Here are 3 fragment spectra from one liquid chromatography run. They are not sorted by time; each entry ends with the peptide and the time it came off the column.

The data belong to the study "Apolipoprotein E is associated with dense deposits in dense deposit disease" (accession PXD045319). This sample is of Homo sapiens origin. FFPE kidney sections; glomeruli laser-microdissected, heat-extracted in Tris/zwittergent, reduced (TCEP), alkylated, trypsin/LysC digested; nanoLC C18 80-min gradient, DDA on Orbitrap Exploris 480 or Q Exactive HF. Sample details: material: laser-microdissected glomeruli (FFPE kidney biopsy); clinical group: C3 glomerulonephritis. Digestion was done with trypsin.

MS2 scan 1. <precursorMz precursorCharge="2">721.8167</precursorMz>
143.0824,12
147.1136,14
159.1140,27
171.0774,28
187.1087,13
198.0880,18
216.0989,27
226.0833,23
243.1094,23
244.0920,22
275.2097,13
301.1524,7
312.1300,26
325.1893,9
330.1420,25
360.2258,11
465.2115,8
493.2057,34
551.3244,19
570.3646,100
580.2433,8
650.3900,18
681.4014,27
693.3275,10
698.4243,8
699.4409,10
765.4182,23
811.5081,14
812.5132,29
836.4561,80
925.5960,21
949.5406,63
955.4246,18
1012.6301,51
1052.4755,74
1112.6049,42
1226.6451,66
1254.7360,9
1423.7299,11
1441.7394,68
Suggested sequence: ENFPN[Deamidated]FLSAC[Carbamidomethyl]DK (98%)
Peaks accounted for: 147.1136 y(1); 216.0989 a(2); 226.0833 b(2)-H2O; 244.0920 b(2); 493.2057 y(4); 580.2433 y(5); 693.3275 y(6); 955.4246 y(8); 1052.4755 y(9)
RT (min): 53.9

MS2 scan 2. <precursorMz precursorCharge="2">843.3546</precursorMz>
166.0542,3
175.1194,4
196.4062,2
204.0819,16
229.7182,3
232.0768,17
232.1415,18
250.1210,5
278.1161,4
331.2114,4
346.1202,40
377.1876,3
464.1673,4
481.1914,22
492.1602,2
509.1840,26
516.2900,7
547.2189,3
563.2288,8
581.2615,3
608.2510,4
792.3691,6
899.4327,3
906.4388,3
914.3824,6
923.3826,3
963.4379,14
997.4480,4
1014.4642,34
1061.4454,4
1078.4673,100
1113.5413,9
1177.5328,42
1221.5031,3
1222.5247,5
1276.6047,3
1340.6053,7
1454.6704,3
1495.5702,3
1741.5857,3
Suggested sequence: C[Carbamidomethyl]ANYVN[Deamidated]GNM[Oxidation]ENAVGR (99%)
Peaks accounted for: 175.1194 y(1); 204.0819 a(2); 232.0768 b(2); 232.1415 y(2); 250.1210 int(NY-CO); 278.1161 int(NY); 331.2114 y(3); 346.1202 b(3); 481.1914 a(4); 492.1602 b(4)-NH3; 509.1840 b(4); 516.2900 y(5); 608.2510 b(5); 792.3691 y(7); 899.4327 y(9)-CH4SO; 963.4379 y(9); 1014.4642 y(10)-CH4SO; 1061.4454 y(10)-NH3; 1078.4673 y(10); 1113.5413 y(11)-CH4SO; 1177.5328 y(11); 1276.6047 y(12)-CH4SO; 1340.6053 y(12)
RT (min): 26.2

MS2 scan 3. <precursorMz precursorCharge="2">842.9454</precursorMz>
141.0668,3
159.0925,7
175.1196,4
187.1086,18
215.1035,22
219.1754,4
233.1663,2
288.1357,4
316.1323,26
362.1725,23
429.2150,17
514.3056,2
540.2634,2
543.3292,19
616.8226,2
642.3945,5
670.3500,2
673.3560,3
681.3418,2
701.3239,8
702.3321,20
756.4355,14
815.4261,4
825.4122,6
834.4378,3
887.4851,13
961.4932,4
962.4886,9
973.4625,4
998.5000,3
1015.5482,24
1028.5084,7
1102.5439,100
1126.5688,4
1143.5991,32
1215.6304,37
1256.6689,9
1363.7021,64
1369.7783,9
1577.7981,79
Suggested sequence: WELLQQMNVGTRPI (99%)
Peaks accounted for: 159.0925 imm(W); 288.1357 a(2); 316.1323 b(2); 429.2150 b(3); 543.3292 y(5); 642.3945 y(6); 670.3500 b(5); 756.4355 y(7); 834.4378 prec-NH3(2+); 887.4851 y(8); 998.5000 y(9)-NH3; 1015.5482 y(9); 1126.5688 y(10)-NH3; 1143.5991 y(10); 1256.6689 y(11); 1369.7783 y(12)
RT (min): 68.0